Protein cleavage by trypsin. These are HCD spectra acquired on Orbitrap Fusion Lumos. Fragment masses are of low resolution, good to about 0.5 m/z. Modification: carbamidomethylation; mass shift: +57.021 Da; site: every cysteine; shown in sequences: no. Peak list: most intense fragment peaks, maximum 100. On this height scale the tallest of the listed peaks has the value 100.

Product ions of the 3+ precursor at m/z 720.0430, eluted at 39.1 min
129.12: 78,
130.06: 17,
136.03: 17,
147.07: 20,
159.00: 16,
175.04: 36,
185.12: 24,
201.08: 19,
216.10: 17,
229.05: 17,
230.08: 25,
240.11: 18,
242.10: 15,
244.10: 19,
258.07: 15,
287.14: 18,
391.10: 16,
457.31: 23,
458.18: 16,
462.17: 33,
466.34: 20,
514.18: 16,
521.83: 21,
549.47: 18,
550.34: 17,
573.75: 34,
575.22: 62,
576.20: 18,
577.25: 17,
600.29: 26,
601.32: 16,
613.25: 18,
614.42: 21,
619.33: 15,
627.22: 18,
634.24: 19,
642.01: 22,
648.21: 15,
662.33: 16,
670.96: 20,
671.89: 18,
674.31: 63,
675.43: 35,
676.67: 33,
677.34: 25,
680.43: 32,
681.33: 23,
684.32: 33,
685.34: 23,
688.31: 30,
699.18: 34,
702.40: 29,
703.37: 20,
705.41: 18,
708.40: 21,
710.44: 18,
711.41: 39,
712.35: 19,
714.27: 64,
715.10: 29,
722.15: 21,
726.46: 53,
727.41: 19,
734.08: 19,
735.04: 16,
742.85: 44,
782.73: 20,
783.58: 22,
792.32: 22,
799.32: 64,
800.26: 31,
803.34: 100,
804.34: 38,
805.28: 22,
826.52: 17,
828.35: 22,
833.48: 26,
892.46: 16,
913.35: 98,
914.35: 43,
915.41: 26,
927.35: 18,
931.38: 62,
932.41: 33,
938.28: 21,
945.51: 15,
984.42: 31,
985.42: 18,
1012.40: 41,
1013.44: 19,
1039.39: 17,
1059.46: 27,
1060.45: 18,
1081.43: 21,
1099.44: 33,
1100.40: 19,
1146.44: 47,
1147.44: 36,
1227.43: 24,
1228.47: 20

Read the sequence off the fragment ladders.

Since the precursor at m/z 720.0430 has charge 3+, its neutral mass is 2157.107 Da.

Here is the y series, read from the C-terminus and starting from water plus a proton (19.018):
y1 175.04: +156.02 = R
y3 391.10: +216.06 = possibly D + T, or E + S (order not shown)
y4 462.17: +71.07 = A
y5 575.22: +113.05 = L/I
y6 674.31: +99.09 = V
y7 803.34: +129.03 = E
y8 931.38: +128.04 = K/Q
y9 1059.46: +128.08 = K/Q
y10 1146.44: +86.98 = S
What is left from the last y ion to MH+: 1011.67 = a gap, not read here

b ions read from the N-terminal end; the starting point is a proton (1.007):
b? 514.18: +513.17 = a gap, not read here
b? 613.25: +99.07 = V
b? 684.32: +71.07 = A
b? 799.32: +115.00 = D
b? 913.35: +114.03 = N
b? 1012.40: +99.05 = V
b? 1099.44: +87.04 = S
b? 1227.43: +127.99 = K/Q

Reading, N- to C-terminus: (513.17 Da)VADNVS(K/Q)(K/Q)EVLA(216.06 Da)R (unresolved stretches are given as masses). Read L as L or I.

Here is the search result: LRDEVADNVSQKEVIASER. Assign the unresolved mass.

LRDE weighs 513.255, for the gap of 513.17.
SE weighs 216.075, for the gap of 216.06.
Peptide mass: 2157.103 Da (calculated).

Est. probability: 99%
Matched peaks: y1+ = 175.04 | a2+ = 242.10 | y3+ = 391.10 | b8++ = 457.31 | y4+ = 462.17 | y8++ = 466.34 | b4+ = 514.18 | y10++ = 573.75 | y5+ = 575.22 | y5+ isotope = 576.20 | b5+ = 613.25 | b11++ or y11-H2O++ = 614.42 | y6+ = 674.31 | y6+ isotope = 675.43 | y12++ = 680.43 | b6+ = 684.32 | prec-H2O+++ = 714.27 | b13++ = 742.85 | b14++ = 792.32 | b7+ = 799.32 | b7+ isotope = 800.26 | y7+ = 803.34 | y7+ isotope = 804.34 | b8+ = 913.35 | b8+ isotope = 914.35 | y8+ = 931.38 | y8+ isotope = 932.41 | b9+ = 1012.40 | b9+ isotope = 1013.44 | y9+ = 1059.46 | y9+ isotope = 1060.45 | b10-H2O+ = 1081.43 | b10+ = 1099.44 | b10+ isotope = 1100.40 | y10+ = 1146.44 | y10+ isotope = 1147.44 | b11+ = 1227.43 | b11+ isotope = 1228.47